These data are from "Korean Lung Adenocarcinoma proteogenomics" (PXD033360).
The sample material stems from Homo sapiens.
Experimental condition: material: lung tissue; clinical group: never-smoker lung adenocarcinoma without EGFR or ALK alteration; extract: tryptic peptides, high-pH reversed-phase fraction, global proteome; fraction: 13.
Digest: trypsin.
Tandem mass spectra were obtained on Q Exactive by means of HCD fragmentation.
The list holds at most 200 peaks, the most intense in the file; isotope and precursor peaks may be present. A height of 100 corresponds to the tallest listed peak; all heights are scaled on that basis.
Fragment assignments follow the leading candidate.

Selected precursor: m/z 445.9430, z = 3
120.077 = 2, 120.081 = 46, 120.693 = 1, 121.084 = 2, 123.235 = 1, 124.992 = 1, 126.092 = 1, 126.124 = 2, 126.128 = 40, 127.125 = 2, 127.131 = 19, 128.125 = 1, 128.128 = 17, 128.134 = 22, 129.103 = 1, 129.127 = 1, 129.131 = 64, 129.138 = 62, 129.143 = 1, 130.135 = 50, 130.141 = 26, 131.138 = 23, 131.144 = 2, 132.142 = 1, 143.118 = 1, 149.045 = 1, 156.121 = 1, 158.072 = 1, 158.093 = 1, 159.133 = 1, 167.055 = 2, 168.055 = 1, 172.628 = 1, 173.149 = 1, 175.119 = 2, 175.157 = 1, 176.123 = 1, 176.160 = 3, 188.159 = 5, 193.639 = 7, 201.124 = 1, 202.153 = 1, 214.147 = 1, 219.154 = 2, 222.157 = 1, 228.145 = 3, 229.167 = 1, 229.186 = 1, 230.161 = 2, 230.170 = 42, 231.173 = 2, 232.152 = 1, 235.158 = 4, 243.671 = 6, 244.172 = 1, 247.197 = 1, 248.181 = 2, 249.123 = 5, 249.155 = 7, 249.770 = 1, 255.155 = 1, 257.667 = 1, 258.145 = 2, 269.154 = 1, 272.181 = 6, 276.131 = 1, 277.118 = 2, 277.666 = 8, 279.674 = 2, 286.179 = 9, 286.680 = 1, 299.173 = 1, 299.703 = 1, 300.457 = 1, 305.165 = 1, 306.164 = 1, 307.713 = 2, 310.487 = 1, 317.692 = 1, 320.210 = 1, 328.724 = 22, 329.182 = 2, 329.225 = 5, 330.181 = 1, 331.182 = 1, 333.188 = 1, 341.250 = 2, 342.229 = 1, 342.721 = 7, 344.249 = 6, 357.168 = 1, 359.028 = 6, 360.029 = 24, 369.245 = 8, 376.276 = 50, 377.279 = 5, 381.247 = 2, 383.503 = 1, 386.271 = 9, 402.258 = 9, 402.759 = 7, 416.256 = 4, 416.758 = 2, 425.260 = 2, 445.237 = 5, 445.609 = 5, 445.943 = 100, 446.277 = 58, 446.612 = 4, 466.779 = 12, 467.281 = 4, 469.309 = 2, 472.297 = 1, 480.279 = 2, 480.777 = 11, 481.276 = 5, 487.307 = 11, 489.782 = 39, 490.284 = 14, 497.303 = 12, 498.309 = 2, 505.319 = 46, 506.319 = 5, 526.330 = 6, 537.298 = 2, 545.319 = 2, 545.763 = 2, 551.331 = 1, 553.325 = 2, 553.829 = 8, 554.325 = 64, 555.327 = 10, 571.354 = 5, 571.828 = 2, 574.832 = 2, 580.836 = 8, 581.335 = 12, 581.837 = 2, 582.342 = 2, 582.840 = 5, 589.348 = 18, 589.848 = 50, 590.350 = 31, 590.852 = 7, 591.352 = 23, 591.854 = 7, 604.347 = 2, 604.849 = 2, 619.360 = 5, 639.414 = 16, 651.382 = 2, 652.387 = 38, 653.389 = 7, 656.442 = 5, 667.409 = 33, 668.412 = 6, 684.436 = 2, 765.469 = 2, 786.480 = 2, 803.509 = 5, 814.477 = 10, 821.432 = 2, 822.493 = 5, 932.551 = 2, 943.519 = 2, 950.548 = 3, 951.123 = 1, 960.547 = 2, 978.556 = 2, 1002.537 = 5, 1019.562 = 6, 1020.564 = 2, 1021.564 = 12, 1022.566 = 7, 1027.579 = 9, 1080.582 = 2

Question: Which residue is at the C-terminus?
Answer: Lysine [K].

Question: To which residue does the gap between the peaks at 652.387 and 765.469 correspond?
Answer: The match is leucine or isoleucine (L/I): gap 113.082, residue mass 113.084.

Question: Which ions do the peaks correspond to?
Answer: 376.276 = y1 +K(tmt), 505.319 = y2 +E, 652.387 = y3 +F, 765.469 = y4 +L, 822.493 = y5 +G, 950.548 = y6 +Q, 386.271 = b1 +(tmt)-R, 193.639 = b1++, 257.667 = b2++ +Q, 571.354 = b3 +G, 286.179 = b3++, 684.436 = b4 +L, 342.721 = b4++, 416.256 = b5++ +F, 960.547 = b6 +E, 480.777 = b6++, 487.307 = y2-H2O, 317.692 = y3-H2O++, 466.779 = y6-H2O++, 497.303 = b2-NH3, 249.155 = b2-NH3++, 554.325 = b3-NH3, 277.666 = b3-NH3++, 667.409 = b4-NH3, 814.477 = b5-NH3, 943.519 = b6-NH3, 656.442 = a4, 932.551 = a6, 445.943 = prec+++, 668.412 = prec++, 249.123 = FE-CO internal, 277.118 = FE internal, 299.173 = QGL internal, 120.081 = Imm-F, 230.170 = tag ion, 126.124 = tag reporter, 126.128 = tag reporter, 127.125 = tag reporter, 127.131 = tag reporter, 128.125 = tag reporter, 128.128 = tag reporter, 128.134 = tag reporter, 129.127 = tag reporter, 129.131 = tag reporter, 129.138 = tag reporter, 129.143 = tag reporter, 130.135 = tag reporter, 130.141 = tag reporter, 131.138 = tag reporter, 131.144 = tag reporter, 121.084 = Imm-F M+1, 132.142 = tag reporter M+1, 231.173 = tag ion M+1, 286.680 = b3++ M+1, 377.279 = y1 M+1, 416.758 = b5++ M+1, 446.277 = prec+++ M+1, 446.612 = prec+++ M+2, 467.281 = y6-H2O++ M+1, 481.276 = b6++ M+1, 498.309 = b2-NH3 M+1, 506.319 = y2 M+1, 555.327 = b3-NH3 M+1, 653.389 = y3 M+1

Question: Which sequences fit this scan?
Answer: (tmt)-RQGLFEK(tmt) (confidence 0.99)